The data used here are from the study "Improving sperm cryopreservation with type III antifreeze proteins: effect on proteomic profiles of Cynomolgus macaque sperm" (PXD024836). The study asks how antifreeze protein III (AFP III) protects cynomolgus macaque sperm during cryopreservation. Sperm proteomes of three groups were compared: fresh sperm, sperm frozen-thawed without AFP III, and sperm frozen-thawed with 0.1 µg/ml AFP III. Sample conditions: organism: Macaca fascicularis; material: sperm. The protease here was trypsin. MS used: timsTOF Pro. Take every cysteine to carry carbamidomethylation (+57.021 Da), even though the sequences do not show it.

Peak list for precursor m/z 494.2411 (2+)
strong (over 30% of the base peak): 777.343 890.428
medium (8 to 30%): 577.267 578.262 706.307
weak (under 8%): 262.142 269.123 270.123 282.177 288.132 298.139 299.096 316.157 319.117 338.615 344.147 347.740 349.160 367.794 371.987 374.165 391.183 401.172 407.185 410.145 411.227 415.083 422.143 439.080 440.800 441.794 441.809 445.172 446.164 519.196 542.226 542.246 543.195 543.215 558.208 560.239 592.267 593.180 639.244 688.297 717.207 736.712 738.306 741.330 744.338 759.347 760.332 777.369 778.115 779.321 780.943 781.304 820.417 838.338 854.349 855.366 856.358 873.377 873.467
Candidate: PLAEWESR - confident
Modifications: none
Formula: C44H66N12O14
Precursor error: -14.7 ppm
Precursor neutral mass: 986.468 Da
Specificity: one end was not made by the enzyme
Order not fixed by the main ion series: W5-R8
Annotated peaks:
y4: 577.267
y5: 706.307
y6: 777.343
y7: 890.428
b3: 282.177
y3-NH3: 374.165
y4-NH3: 560.239
y5-H2O: 688.297